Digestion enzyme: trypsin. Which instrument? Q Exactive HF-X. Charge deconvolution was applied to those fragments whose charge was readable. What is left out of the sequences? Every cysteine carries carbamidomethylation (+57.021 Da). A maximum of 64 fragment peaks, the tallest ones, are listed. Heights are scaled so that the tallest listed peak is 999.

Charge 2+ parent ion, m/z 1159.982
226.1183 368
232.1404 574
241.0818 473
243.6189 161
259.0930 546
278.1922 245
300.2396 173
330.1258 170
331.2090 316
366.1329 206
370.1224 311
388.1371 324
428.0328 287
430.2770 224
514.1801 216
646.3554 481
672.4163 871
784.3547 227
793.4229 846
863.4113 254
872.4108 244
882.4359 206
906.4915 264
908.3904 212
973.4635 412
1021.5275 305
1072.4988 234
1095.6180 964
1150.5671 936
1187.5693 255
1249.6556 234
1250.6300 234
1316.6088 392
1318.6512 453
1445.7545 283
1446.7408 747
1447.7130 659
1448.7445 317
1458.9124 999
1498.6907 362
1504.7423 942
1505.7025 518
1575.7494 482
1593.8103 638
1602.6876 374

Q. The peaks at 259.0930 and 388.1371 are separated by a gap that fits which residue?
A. Gap: 129.0441 | Match: glutamate (E) | Residue mass: 129.0426

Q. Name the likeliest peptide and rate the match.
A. EEEEEAGES[Phospho]VEDIFSEVVGR [confident, 99%]

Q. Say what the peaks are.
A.
232.1404,y2
241.0818,b2-H2O
259.0930,b2
331.2090,y3
370.1224,b3-H2O
388.1371,b3
430.2770,y4
646.3554,y6
793.4229,y7
906.4915,y8
1021.5275,y9
1150.5671,y10
1249.6556,y11
1318.6512,y12-H3PO4
1447.7130,y13-H3PO4
1504.7423,y14-H3PO4
1575.7494,y15-H3PO4
1602.6876,y14

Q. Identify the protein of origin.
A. ATP-dependent RNA helicase DDX54 (DDX54, Q8TDD1), residues 636 to 655.

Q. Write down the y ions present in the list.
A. y2, y3, y4, y6, y7, y8, y9, y10, y11 and y14.